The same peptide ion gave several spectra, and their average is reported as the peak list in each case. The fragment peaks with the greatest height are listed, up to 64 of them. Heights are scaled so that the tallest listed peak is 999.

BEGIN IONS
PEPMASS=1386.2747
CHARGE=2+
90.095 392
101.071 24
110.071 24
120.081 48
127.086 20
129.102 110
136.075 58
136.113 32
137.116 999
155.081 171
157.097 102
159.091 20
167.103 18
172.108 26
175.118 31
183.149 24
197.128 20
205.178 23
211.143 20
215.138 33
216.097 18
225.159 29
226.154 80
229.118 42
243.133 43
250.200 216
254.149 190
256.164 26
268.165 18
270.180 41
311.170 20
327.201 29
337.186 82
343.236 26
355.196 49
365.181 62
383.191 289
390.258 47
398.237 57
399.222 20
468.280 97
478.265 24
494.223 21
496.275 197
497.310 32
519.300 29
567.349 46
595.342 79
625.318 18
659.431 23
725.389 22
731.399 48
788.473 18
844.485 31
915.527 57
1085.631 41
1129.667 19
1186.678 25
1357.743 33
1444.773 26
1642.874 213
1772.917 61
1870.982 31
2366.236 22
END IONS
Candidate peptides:
1. GVLK[Label:13C(6)15N(2)]PGVELVEPTSGNTGIALAYVAAAR[Label:13C(6)15N(4)], probability 0.99
Share of listed intensity explained: 39%
Bond coverage: 18 of 27
Source protein: Cysteine synthase A (cysK, P0ABK5)
Organism: Escherichia coli
Identified fragments:
ion	m/z
a2	129.102
imm Y	136.075
b2	157.097
int. PGV	254.149
y2	256.164
b3	270.180
y3	327.201
int. PGVE	383.191
int. K[Label:13C(6)15N(2)]PGV	390.258
y4	398.237
int. GVEL	399.222
int. PGVEL	496.275
y5	497.310
int. PGVELV	595.342
b7	659.431
y7	731.399
b8	788.473
y8	844.485
y9	915.527
y11	1085.631
b11	1129.667
y12	1186.678
y14	1357.743
y15	1444.773
y17	1642.874
y19	1870.982
y24	2366.236

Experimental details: The sample comes from Escherichia coli. Fragmentation: HCD.